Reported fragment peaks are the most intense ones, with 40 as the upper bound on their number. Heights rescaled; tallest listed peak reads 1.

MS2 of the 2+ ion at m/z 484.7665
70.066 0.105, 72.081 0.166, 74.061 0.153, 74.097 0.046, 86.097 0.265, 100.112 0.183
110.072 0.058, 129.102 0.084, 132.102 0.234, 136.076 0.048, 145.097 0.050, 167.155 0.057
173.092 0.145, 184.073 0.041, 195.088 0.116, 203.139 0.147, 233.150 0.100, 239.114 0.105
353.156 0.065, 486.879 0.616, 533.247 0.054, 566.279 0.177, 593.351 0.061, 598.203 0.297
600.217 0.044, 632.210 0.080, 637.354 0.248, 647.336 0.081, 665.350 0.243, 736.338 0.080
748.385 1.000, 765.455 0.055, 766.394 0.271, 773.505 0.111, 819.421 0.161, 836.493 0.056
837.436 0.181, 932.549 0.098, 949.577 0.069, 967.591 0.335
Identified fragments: 72.08 is V immonium, 74.06 is T immonium, 86.10 is L/I immonium, 110.07 is H immonium, 132.10 is y1+, 145.10 is internal-TA-CO, 173.09 is internal-TA, 203.14 is y2+, 566.28 is b5+, 637.35 is a6+, 647.34 is b6-H2O+, 665.35 is b6+, 748.39 is b7-H2O+, 766.39 is b7+, 819.42 is b8-H2O+, 837.44 is b8+
Ranking:
1. RHQGSVTAL [99%]
Modifications: none
Monoisotopic mass: 967.5199 Da
Share of listed intensity explained: 55%
Taxon: Homo sapiens
Precursor neutral mass: 967.518 Da

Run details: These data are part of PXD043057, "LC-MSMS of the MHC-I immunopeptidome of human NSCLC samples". The biological source of the sample is Homo sapiens. Sample conditions: material: lung tumor tissue; clinical group: non-small cell lung carcinoma; extract: MHC class I immunoprecipitation (W6/32), eluted peptides. There was no protease digestion in this experiment. Instrument | orbitrap.